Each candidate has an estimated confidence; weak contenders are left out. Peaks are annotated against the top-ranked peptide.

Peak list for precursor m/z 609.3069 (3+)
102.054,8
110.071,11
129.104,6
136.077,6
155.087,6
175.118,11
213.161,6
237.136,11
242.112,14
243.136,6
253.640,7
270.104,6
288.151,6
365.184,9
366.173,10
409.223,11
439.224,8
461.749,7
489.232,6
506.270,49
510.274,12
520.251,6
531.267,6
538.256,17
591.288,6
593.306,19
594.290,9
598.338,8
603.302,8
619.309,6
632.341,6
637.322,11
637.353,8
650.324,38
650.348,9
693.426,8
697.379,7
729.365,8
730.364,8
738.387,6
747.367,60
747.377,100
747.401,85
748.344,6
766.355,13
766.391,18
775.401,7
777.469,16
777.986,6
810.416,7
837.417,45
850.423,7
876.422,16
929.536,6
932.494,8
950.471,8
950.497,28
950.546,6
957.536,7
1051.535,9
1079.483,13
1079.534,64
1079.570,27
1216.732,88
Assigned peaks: 102.05: imm(E); 110.07: imm(H); 136.08: imm(Y); 175.12: y1; 237.14: HV internal; 242.11: PGS internal; 253.64: y4^2+; 270.10: b3-H2O; 288.15: y5-H2O^2+; 365.18: y7-H2O^2+; 409.22: y3; 506.27: y4; 520.25: b5-H2O; 531.27: b10-H2O^2+; 538.26: b5; 593.31: y5; 603.30: precursor-H2O^3+; 619.31: b6-H2O; 637.32: b6; 650.32: y6; 729.37: y7-H2O; 730.36: y7-NH3; 747.38: y7; 837.42: b8; 876.42: y8; 932.49: b9-H2O; 950.50: b9; 1051.54: a10; 1079.53: b10
Putative IDs: {"ATDIHVEALEPGSPAYR": 0.99}
PTMs: none
Elemental formula: C80H124N22O27
Calculated mass: 1824.9006 Da
Mass error: -1.0 ppm
Measured neutral mass: 1824.899 Da
Stretches of unproven order: A1-H5, E7-A8, A15-Y16

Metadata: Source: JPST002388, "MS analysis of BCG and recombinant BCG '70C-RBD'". Sample details: organism: Mycobacterium bovis BCG; medium: Sauton medium; extract: SDS-PAGE gel band, in-gel trypsin digest. The protease here was trypsin. MS/MS acquired on TripleTOF 5600.